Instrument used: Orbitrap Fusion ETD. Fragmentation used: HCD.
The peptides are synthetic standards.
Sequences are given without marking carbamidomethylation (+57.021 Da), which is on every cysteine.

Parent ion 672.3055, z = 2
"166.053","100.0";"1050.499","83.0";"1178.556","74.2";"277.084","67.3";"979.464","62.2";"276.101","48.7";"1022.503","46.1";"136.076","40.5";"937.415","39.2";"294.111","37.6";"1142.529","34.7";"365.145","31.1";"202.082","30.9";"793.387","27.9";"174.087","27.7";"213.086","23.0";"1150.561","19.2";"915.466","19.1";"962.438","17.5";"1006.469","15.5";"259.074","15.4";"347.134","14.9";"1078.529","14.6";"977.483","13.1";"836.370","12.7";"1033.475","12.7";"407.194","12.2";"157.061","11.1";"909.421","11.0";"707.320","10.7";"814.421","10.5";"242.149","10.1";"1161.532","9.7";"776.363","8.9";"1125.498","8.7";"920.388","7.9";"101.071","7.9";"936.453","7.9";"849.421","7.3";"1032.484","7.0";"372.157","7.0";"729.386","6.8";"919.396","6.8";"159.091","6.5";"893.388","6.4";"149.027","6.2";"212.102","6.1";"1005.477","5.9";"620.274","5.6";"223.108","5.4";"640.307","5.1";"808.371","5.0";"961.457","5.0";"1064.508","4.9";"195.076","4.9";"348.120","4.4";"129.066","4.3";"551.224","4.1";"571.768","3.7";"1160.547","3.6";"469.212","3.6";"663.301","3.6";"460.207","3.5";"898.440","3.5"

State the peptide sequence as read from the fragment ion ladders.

The precursor, m/z 672.3055 with charge state 2+, has neutral mass 1342.596 Da.

y ladder as read from the C-terminus, with water plus a proton (19.018) as the base:
y1 166.053: +147.035 = M(+15.99)
y2 294.111: +128.058 = Q
y3 407.194: +113.083 = L/I
y 793.387: +386.193 = an unresolved gap
y 979.464: +186.077 = W
y 1142.529: +163.065 = Y
Delta (MH+ - last y): 201.07 = a gap that fits N + S (order open)

With a proton (1.007) as the starting point, the b ladder from the N-terminus reads:
b2 202.082: +201.075 = a gap that fits N + S (order open)
b3 365.145: +163.063 = Y
b4 551.224: +186.079 = W
b5 707.320: +156.096 = R
b6 836.370: +129.050 = E
b7 937.415: +101.045 = T
b8 1050.499: +113.084 = L/I
b9 1178.556: +128.057 = Q
How far from the last b ion to MH+ minus water? 147.04 = M(+15.99)

That gives <201.075>YWRETLQM(ox); these steps do not settle the rest. I and L are not distinguished.

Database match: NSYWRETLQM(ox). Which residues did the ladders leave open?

201.075 = NS (calculated 201.075)
Calculated mass 1342.598 Da; observed 1342.596 Da.

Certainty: confident, 99%
Interpreted peaks:
  101.071 Q immonium
  136.076 Y immonium
  159.091 W immonium
  166.053 y1
  174.087 a2
  202.082 b2
  242.149 internal LQ
  276.101 y2-H2O
  277.084 y2-NH3
  294.111 y2
  347.134 b3-H2O
  348.120 b3-NH3
  365.145 b3
  407.194 y3
  460.207 b7-H2O^2
  469.212 b7^2
  551.224 b4
  571.768 y8^2
  640.307 prec-CH4SO^2
  663.301 prec-H2O^2
  707.320 b5
  729.386 y6-CH4SO
  776.363 y6-NH3
  793.387 y6
  808.371 a6
  836.370 b6
  909.421 a7
  915.466 y7-CH4SO
  919.396 b7-H2O
  920.388 b7-NH3
  937.415 b7
  961.457 y7-H2O
  962.438 y7-NH3
  979.464 y7
  1022.503 a8
  1032.484 b8-H2O
  1033.475 b8-NH3
  1050.499 b8
  1078.529 y8-CH4SO
  1125.498 y8-NH3
  1142.529 y8
  1150.561 a9
  1160.547 b9-H2O
  1161.532 b9-NH3
  1178.556 b9